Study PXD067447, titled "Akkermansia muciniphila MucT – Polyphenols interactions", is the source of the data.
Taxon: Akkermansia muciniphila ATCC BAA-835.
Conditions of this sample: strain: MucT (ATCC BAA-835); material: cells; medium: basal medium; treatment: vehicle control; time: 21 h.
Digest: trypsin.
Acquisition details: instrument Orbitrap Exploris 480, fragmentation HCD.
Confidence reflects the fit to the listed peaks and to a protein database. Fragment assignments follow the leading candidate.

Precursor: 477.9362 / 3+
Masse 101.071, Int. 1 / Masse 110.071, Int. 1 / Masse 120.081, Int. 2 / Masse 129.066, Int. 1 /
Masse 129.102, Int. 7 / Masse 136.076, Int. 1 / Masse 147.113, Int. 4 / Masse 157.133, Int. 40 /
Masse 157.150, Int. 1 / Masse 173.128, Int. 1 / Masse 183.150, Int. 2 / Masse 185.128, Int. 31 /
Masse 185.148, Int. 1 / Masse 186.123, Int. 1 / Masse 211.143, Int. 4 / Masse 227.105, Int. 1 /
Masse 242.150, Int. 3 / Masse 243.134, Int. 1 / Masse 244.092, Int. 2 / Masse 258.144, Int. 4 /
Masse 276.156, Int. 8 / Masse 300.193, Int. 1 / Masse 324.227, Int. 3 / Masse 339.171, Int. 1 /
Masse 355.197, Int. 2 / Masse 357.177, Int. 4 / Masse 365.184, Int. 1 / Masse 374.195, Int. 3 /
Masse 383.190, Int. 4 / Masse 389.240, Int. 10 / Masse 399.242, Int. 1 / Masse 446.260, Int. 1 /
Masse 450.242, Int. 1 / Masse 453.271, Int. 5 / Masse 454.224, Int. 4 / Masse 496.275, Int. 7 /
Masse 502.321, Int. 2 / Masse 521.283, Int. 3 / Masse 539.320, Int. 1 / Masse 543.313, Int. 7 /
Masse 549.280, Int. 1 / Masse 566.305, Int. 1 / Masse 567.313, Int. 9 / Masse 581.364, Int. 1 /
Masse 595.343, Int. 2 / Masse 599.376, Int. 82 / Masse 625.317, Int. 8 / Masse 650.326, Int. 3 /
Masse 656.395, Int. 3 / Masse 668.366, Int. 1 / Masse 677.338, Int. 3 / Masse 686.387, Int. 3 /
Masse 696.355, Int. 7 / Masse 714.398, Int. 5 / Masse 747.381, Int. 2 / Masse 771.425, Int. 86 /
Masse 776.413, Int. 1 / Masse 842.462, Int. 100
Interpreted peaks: 147.113: y1 +K; 446.260: y4 +EGL; 543.313: y5 +P; 656.395: y6 +I; 549.280: b5; 677.338: b6 +Q; 339.171: b6++; 129.102: y1-H2O; 300.193: y3-NH3; 595.343: y11-H2O++; 521.283: a5; 101.071: imm Q; 110.071: imm H
Top candidate: SHPINQVIPEGLK (strong, 90%)
Elemental formula: C64H106N18O19
Theoretical neutral mass: 1430.7882 Da
Error: -1.0 ppm
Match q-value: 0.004
Source protein: Large ribosomal subunit protein uL6 (rplF, B2UQM5)
Residues: 110-122
Organism: Akkermansia muciniphila
Precursor neutral mass: 1430.787 Da
Likely interfering peptide: IAGDPLLEK (2+), giving 185.128: b2; 242.150: b3; 276.156: y2; 357.177: b4; 389.240: y3; 502.321: y4; 567.313: b6; 599.376: y5; 714.398: y6; 771.425: y7; 842.462: y8